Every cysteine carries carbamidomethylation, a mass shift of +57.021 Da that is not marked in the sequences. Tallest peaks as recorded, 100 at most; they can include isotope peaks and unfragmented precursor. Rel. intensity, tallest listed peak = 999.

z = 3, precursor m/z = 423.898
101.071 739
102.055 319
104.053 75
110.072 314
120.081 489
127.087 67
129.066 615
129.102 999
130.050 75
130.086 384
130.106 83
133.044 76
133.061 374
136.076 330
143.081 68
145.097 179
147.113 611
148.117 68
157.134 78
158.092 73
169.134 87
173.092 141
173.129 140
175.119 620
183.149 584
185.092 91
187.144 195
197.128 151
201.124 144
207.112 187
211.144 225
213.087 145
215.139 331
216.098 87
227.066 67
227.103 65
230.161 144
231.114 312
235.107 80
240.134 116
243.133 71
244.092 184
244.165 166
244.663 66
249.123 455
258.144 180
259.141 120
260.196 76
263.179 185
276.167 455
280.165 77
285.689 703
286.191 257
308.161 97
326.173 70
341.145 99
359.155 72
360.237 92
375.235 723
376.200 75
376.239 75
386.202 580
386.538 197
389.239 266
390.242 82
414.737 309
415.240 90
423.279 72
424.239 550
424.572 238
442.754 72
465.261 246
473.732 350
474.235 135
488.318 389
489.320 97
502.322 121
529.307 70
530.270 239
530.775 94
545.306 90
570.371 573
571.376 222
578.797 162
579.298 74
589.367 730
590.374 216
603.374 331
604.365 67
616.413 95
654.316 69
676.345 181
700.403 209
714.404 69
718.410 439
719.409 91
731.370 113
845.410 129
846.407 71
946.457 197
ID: LPLTNSDRPEK
Chance of being right: 99%
Modified residues: none
Molecular formula: C54H92N16O19
Theoretical neutral mass: 1268.6725 Da
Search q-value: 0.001
Protein match: Cyclin-T2 (Ccnt2, Q7TQK0)
Observed mass: 1268.672 Da
What each peak is: imm(E) (102.055) | y1-H2O+ (129.102) | y1-NH3+ (130.086) | y1-H2O+ isotope (130.106) | y1+ (147.113) | y1+ isotope (148.117) | a2+ (183.149) | b2+ (211.144) | y2-H2O+ (258.144) | y10+++ (386.202) | y10+++ isotope (386.538) | y8++ (473.732) | y8++ isotope (474.235) | y4+ (529.307) | y9++ (530.270) | y9++ isotope (530.775) | y10++ (578.797) | y10++ isotope (579.298) | y6+ (731.370) | y7+ (845.410) | y7+ isotope (846.407) | y8+ (946.457)

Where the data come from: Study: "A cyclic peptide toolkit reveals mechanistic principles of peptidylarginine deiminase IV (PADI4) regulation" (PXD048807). The sample originates from Mus musculus. Sample details: strain: E14 mouse embryonic stem cells; material: cell lysate; genotype: stable expression of human PADI4; extract: cyclic peptide pull-down. The protease used was trypsin. Mass spectrometer: Q Exactive. Fragmentation method: HCD.